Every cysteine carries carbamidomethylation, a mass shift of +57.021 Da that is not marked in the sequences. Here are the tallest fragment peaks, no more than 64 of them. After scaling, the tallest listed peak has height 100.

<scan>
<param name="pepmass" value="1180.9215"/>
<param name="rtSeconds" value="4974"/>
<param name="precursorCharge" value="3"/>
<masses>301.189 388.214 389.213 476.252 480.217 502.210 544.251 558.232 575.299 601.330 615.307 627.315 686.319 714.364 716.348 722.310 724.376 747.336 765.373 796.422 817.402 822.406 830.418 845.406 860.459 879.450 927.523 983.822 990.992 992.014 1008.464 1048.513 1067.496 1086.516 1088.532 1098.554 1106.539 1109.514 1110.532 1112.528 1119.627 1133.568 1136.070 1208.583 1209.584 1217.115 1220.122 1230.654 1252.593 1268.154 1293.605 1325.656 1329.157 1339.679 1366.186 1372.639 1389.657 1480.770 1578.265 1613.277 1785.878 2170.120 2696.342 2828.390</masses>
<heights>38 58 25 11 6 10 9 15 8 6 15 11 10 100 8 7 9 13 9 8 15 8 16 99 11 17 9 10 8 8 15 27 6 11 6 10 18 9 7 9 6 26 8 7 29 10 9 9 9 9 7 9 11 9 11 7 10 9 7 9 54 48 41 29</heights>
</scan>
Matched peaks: 301.19 [y3 +PGK] | 388.21 [y4 +S] | 765.37 [y7 +DYV] | 822.41 [y8 +G] | 1008.46 [y10 +DA] | 1109.51 [y11 +T] | 1208.58 [y12 +V] | 686.32 [y13++ +Y] | 990.99 [y19++] | 1048.51 [y20++ +D] | 1133.57 [y22++ +AV] | 2696.34 [y26] | 502.21 [b5] | 615.31 [b6 +I] | 714.36 [b7 +V] | 845.41 [b8 +M] | 2170.12 [b21] | 1339.68 [y26-H2O++] | 476.25 [int. NVYV] | 601.33 [int. PYGIAV]
Match: AVSDEIVMPYGIAVDPVSLNVYVTDAGDYVSPGK (highly likely)
Mods: none
Chemical formula: C159H246N36O53S
Theoretical neutral mass: 3539.7382 Da
Protein: Hypothetical lipoprotein (Fjoh_1874, A5FIR7)
Organism: Flavobacterium johnsoniae
Observed mass: 3539.743 Da

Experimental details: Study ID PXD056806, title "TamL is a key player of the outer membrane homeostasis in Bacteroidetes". The specimen is from Flavobacterium johnsoniae. Conditions of this sample: medium: CYE medium. The digesting enzyme was trypsin. Spectra were acquired on timsTOF Pro.